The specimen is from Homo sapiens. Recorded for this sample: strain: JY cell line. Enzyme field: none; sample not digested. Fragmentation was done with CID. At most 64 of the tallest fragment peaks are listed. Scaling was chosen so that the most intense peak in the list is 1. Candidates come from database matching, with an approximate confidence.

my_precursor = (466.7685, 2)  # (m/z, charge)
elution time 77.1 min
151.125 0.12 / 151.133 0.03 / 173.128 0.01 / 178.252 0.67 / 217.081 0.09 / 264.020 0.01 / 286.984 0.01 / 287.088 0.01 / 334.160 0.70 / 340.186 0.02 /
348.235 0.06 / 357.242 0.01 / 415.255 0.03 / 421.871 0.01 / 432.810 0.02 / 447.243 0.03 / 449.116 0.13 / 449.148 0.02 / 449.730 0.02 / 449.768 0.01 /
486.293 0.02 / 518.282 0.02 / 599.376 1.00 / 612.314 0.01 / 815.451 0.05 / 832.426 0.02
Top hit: SLLTAISEV
Posterior probability: 0.99
Modified residues: none
Formula: C41H73N9O15
Calculated mass: 931.5226 Da
Mass error: -0.2 ppm
From protein: RPA-related protein RADX (RADX, Q6NSI4)
Species: Homo sapiens
Peak identities:
- 173.128: a2
- 217.081: int. SE
- 334.160: y3
- 415.255: b4
- 447.243: y4
- 486.293: b5
- 518.282: y5
- 599.376: b6
- 815.451: b8